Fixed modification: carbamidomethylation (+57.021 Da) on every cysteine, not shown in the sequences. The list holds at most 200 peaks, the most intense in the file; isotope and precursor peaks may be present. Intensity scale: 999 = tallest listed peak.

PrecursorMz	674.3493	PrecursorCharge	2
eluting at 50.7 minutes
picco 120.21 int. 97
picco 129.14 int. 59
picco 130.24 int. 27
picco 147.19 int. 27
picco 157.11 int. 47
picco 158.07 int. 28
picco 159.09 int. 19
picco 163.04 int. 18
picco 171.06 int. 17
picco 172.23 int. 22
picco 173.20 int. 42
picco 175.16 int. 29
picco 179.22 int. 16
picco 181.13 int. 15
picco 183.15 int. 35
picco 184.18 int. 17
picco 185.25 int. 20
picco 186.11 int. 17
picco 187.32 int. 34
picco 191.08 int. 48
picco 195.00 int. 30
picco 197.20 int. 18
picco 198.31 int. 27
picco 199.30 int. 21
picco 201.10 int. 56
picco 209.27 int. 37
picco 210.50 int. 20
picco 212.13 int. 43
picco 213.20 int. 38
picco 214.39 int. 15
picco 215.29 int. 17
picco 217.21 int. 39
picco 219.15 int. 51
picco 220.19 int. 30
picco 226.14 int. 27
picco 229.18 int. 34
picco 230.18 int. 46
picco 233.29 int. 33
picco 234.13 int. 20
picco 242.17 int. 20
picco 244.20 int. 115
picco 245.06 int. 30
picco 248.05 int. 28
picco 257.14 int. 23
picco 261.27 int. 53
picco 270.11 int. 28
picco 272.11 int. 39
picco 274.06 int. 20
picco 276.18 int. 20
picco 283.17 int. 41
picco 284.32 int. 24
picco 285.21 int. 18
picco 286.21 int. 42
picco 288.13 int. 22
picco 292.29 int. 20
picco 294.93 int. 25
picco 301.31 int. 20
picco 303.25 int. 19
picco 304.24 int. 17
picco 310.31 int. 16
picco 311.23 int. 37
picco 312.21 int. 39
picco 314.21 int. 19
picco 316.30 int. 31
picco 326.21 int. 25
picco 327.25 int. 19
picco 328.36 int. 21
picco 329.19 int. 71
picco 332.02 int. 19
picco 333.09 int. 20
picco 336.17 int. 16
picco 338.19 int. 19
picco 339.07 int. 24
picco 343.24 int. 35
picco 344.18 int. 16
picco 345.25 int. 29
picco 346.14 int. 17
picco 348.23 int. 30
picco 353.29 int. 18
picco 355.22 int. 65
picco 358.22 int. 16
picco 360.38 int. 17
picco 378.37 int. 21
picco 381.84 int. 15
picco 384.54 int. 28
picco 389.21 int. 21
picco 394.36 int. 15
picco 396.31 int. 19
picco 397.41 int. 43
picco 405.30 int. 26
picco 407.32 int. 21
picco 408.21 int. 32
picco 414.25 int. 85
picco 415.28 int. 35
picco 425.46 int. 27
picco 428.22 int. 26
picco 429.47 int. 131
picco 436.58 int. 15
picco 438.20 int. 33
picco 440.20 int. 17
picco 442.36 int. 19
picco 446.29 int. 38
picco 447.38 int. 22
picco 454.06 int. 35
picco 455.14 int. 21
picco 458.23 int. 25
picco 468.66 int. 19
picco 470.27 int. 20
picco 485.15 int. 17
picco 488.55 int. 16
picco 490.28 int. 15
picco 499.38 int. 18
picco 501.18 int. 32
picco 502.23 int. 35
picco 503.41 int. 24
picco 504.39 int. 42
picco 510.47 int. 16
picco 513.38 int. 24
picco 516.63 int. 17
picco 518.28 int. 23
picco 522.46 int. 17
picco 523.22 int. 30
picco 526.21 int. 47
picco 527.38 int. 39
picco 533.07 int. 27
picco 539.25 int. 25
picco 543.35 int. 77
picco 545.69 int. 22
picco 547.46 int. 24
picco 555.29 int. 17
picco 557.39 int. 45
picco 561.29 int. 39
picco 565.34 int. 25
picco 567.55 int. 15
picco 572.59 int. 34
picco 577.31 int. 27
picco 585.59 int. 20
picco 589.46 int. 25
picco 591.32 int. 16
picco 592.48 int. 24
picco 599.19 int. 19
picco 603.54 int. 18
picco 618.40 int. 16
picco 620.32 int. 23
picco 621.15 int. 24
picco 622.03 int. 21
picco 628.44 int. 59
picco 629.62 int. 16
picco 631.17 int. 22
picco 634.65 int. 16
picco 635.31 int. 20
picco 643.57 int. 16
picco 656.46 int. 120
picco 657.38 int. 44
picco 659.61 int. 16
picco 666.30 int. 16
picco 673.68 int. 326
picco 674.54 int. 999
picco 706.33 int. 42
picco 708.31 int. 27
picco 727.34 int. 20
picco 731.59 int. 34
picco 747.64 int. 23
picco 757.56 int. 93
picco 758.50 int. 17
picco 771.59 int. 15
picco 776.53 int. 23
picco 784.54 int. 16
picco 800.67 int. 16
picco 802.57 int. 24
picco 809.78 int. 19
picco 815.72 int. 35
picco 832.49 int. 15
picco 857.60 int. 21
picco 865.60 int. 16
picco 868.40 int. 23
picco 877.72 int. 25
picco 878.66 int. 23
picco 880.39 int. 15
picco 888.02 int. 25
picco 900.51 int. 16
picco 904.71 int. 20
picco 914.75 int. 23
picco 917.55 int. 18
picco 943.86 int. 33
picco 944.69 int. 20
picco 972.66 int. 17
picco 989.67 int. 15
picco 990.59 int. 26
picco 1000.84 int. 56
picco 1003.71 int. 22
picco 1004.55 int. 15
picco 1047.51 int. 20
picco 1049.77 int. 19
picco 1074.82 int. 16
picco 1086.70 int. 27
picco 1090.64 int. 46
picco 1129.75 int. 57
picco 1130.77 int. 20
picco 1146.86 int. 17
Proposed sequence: FAEGSVTLNPGQK
Confidence: 0.99
Modifications: none
Calculated monoisotopic mass: 1346.6830 Da
From protein: Pyruvate kinase (DR_2635, Q9RR62)
Position in protein: 81-93
Measured neutral mass: 1346.684 Da
Fragment ions: y4 (429.47) | y6 (656.46) | y7 (757.56) | y5 (543.35) | y1-H2O (129.14) | y11 (1129.75) | y10 (1000.84) | b2 (219.15) | a2 (191.08) | y6 M+1 (657.38) | b3 (348.23) | y1 (147.19) | b4 (405.30) | y11 M+1 (1130.77) | y7 M+1 (758.50) | b6 (591.32)

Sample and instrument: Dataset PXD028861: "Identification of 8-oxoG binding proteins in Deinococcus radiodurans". The sample analysed here came from Deinococcus radiodurans R1 = ATCC 13939 = DSM 20539. Recorded for this sample: strain: R1 (ATCC 13939); material: whole-cell lysate; genotype: wild type; treatment: 8-oxoG-modified RNA bait; medium: TGY; time: harvested at OD600 0.8; extract: RNA affinity pull-down eluate. Digestion was done with trypsin. Fragmentation technique: HCD. Fragment masses are of low resolution, good to about 0.5 m/z.